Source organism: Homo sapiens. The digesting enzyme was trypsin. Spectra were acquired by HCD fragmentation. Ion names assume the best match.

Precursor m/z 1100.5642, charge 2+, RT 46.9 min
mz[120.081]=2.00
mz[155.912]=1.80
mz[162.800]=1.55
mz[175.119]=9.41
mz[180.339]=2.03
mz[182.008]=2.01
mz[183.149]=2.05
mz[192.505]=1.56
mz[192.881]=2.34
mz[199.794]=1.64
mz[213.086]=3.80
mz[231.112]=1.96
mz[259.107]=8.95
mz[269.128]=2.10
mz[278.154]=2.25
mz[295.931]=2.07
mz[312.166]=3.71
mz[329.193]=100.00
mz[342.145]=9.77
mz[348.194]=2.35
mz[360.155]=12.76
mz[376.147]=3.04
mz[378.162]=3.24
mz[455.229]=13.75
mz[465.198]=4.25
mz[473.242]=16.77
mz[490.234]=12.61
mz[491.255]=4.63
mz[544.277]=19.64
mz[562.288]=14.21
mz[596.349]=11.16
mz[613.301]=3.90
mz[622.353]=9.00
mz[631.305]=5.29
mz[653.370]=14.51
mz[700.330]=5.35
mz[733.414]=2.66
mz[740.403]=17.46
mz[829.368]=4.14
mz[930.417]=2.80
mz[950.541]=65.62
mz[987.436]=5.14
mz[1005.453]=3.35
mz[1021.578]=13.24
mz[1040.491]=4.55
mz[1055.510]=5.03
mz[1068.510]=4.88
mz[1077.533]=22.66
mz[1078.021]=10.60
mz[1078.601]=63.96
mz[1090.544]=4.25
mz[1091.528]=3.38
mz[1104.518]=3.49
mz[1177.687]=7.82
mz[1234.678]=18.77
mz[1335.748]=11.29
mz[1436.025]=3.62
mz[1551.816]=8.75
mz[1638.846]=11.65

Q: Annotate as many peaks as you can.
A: 175.119 [y1], 329.193 [y3], 596.349 [y6], 653.370 [y7], 740.403 [y8], 950.541 [y10], 1021.578 [y11], 1078.601 [y12], 1234.678 [y14], 1335.748 [y15], 1551.816 [y17], 1638.846 [y18], 378.162 [b3], 491.255 [b4], 562.288 [b5], 312.166 [y3-NH3], 259.107 [b2-H2O], 360.155 [b3-H2O], 473.242 [b4-H2O], 544.277 [b5-H2O], 631.305 [b6-H2O], 1005.453 [b10-H2O], 1104.518 [b11-H2O], 120.081 [imm(F)]

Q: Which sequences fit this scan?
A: (ac)-SFTLASSETGVGAPISGPGIPGR (prob. 99%)

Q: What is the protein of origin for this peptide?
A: Chitinase-3-like protein 1 (CHI3L1, P36222), residues 264 to 286.

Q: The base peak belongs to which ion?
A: What appears at m/z 329.193 is y3, namely the last 3 residues (PGR), charge 1+.

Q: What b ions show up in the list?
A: b3, b4 and b5.

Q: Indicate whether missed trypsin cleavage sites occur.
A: Missed cleavages: none.